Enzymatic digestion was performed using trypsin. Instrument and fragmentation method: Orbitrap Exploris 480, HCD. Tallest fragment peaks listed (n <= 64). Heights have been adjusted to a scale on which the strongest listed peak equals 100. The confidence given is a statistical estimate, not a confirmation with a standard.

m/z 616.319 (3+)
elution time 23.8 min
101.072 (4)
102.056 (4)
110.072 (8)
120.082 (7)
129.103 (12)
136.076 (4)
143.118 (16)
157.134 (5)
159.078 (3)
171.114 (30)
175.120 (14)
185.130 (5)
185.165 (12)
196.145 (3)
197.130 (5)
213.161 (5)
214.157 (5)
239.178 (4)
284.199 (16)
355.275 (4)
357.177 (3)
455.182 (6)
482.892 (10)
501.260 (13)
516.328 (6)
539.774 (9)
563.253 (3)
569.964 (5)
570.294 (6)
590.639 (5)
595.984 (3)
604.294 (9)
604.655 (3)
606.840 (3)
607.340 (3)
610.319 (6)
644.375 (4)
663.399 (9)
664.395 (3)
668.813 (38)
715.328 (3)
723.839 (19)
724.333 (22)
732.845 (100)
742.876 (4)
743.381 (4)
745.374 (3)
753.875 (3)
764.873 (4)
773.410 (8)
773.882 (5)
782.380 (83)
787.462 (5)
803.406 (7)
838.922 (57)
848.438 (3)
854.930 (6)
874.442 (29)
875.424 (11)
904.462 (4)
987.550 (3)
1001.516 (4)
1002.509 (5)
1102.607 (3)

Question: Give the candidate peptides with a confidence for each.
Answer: {"VALVQEESVMREATER": "99%"}

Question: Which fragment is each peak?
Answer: 101.07 is imm. Q | 102.06 is imm. E | 143.12 is a2 | 157.13 is int AL-CO | 171.11 is b2 | 175.12 is y1 | 185.13 is int AL | 185.17 is int LV-CO | 213.16 is int LV | 284.20 is b3 | 357.18 is int VQE | 539.77 is y9^2+ | 604.29 is y10^2+ | 610.32 is parent-H2O^3+ | 668.81 is y11^2+ | 723.84 is y12-H2O^2+ | 724.33 is y12-NH3^2+ | 732.85 is y12^2+ | 743.38 is y6-H2O | 782.38 is y13^2+ | 838.92 is y14^2+ | 874.44 is y15^2+

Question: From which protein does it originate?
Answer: Aminotransferase (DEACI_0361, A0A8S0XCI3), residues 367 to 382.

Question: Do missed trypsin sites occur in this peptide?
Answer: It contains 1, located after R11.

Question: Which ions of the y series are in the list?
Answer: y1, y9, y10, y11, y12, y13, y14 and y15.